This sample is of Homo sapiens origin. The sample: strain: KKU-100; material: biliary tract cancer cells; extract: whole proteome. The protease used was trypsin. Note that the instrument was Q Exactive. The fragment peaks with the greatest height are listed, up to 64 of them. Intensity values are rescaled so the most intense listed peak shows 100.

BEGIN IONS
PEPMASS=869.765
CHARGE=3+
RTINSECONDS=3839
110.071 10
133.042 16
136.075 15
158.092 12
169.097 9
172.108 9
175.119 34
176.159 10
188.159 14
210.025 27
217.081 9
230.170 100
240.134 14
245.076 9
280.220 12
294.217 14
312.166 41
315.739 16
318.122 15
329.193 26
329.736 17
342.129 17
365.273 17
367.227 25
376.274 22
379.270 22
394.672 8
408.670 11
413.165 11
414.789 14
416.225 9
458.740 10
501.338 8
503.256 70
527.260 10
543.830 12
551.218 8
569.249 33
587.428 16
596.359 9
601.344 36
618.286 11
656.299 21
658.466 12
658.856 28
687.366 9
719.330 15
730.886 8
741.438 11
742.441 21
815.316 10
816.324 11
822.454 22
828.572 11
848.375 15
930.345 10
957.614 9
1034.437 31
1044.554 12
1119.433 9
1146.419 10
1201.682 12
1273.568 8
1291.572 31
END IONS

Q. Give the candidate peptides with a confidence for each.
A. (tmt)-K(tmt)AVAEEDN(deam)GSIGEETDSSPGR, probability 99%

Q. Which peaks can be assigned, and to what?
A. y1-17 158.092, y1 175.119, TD internal 217.081, intact tag 230.170, ED internal 245.076, b1(2+) 294.217, y3-17 312.166, y3 329.193, b2(2+) 329.736, b3(2+) 379.270, b4(2+) 414.789, y4 416.225, y5 503.256, b6(2+) 543.830, b1 587.428, b7(2+) 601.344, y6 618.286, b2 658.466, b8(2+) 658.856, b9(2+) 687.366, y7 719.330, b10(2+) 730.886, b4 828.572, y8 848.375, b5 957.614, y10 1034.437, b7 1201.682, y13-18 1273.568, y13 1291.572

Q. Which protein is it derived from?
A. Stromal interaction molecule 1 (STIM1, Q13586), residues 651 to 671.